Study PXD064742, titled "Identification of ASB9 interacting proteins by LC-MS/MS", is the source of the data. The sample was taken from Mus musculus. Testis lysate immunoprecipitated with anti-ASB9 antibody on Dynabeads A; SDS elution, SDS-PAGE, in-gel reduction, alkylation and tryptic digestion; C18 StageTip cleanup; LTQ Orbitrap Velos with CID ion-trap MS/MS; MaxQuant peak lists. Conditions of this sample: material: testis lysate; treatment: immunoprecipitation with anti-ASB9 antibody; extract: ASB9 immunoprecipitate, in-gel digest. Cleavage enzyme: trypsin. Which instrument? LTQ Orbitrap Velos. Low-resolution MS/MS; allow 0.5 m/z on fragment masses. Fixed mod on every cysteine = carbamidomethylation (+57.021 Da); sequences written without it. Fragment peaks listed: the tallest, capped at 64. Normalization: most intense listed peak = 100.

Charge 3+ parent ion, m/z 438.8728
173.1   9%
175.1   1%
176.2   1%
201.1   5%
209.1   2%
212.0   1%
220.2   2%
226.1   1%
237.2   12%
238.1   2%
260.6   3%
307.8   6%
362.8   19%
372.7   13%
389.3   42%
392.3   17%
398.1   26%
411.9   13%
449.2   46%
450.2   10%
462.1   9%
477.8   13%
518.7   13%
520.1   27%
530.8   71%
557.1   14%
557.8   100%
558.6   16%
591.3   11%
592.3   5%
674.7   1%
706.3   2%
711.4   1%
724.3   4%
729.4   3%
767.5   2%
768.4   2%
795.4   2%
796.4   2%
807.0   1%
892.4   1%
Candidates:
1. VHPAM(ox)ATAAGGCR (99%)
Molecular formula: C52H87N19O17S2
Calculated mass: 1313.5969 Da
Precursor error: -0.2 ppm
Share of listed intensity explained: 58%
Bond coverage: 6 of 12
Neutral mass: 1313.597 Da
Peak identities: 175.1 y1; 237.2 b2; 260.6 y5++; 362.8 b7++; 389.3 b8-H2O++; 392.3 y3; 398.1 b8++; 449.2 y4; 450.2 y4 isotope; 462.1 b10++; 520.1 y5; 530.8 y11-H2O++; 591.3 y6; 592.3 y6 isotope; 724.3 b7; 795.4 b8